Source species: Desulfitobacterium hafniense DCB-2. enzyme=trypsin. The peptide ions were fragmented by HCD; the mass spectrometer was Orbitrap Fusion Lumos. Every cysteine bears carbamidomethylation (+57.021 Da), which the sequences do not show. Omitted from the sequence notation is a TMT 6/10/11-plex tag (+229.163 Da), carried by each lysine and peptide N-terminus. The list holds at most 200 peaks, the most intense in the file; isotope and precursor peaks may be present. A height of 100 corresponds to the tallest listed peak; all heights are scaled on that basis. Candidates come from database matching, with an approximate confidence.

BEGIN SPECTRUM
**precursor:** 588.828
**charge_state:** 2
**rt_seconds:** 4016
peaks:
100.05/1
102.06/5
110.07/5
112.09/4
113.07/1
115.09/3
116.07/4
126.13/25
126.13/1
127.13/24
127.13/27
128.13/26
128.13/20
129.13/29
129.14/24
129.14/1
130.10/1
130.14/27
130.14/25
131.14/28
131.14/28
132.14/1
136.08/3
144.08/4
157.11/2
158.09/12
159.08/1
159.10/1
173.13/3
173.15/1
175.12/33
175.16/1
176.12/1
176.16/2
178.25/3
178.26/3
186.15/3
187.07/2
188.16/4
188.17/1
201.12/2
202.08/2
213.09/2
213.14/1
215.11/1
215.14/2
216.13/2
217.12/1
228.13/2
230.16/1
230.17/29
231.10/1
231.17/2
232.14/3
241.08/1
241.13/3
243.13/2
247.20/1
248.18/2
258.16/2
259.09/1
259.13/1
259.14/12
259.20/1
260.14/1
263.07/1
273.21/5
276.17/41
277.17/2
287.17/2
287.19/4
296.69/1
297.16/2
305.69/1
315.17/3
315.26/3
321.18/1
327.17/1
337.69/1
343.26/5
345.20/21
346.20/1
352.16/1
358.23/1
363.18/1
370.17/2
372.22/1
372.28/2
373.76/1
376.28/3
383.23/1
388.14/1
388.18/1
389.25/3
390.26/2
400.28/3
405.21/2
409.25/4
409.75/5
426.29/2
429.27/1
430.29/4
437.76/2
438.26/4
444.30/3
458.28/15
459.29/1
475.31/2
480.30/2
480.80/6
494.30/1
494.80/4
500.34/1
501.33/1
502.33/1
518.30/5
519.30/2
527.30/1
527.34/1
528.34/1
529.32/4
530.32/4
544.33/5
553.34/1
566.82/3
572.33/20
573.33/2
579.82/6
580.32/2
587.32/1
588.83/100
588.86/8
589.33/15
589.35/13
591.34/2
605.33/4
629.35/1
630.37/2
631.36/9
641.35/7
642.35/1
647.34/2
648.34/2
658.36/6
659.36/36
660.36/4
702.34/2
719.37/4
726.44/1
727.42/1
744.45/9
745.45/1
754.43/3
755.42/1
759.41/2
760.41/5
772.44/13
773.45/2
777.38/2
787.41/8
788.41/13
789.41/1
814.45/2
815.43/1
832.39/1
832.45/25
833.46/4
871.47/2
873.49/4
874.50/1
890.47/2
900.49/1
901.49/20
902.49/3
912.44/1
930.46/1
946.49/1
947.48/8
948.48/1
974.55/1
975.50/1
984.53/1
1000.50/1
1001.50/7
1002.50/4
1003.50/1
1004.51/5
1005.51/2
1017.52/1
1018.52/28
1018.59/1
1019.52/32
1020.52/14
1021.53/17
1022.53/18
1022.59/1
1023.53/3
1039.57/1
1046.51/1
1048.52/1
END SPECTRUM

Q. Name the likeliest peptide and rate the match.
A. DLNSLETR (99%)

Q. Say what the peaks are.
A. E immonium at 102.06, R-NH3 immonium at 112.09, tag reporter at 126.13, tag reporter at 126.13, tag reporter at 127.13, tag reporter at 127.13, tag reporter at 128.13, tag reporter at 128.13, tag reporter at 129.13, tag reporter at 129.14, tag reporter at 129.14, tag reporter at 130.14, tag reporter at 130.14, tag reporter at 131.14, tag reporter at 131.14, tag reporter iso1 at 132.14, y1-H2O+ at 157.11, y1-NH3+ at 158.09, y1-NH3+ iso1 at 159.10, SL-CO internal at 173.13, y1+ at 175.12, y1+ iso1 at 176.12, SL internal at 201.12, NS internal at 202.08, ET-H2O internal at 213.09, LE-CO internal at 215.14, LN internal at 228.13, cleaved tag at 230.17, ET internal at 231.10, cleaved tag iso1 at 231.17, LE internal at 243.13, y2-H2O+ at 258.16, y2-NH3+ at 259.14, y2-NH3+ iso1 at 260.14, y2+ at 276.17, y2+ iso1 at 277.17, LNS-H2O internal at 297.16, LNS internal at 315.17, b1+ at 345.20, b1+ iso1 at 346.20, y3-NH3+ at 388.18, y3+ at 405.21, a2+ at 430.29, b2+ at 458.28, b2+ iso1 at 459.29, y4+ at 518.30, y4+ iso1 at 519.30, a3+ at 544.33, b3+ at 572.33, b3+ iso1 at 573.33, parent-H2O++ at 579.82, parent-NH3++ at 580.32, parent++ at 588.83, parent++ iso1 at 589.33, y5+ at 605.33, a4+ at 631.36, b4-H2O+ at 641.35, b4-H2O+ iso1 at 642.35, b4+ at 659.36, b4+ iso1 at 660.36, y6-NH3+ at 702.34, y6+ at 719.37, a5+ at 744.45, a5+ iso1 at 745.45, b5-H2O+ at 754.43, b5-NH3+ at 755.42, b5+ at 772.44, b5+ iso1 at 773.45, y7-H2O+ at 814.45, y7-NH3+ at 815.43, y7+ at 832.45, y7+ iso1 at 833.46, a6+ at 873.49, a6+ iso1 at 874.50, b6+ at 901.49, b6+ iso1 at 902.49, b7-H2O+ at 984.53
Likely also present: GIEEEITR, 2+, precursor 588.33. Ions: y3+ at 389.25, b2+ at 400.28, b3+ at 529.32, y5+ at 647.34, b4+ at 658.36, b5+ at 787.41, b6+ at 900.49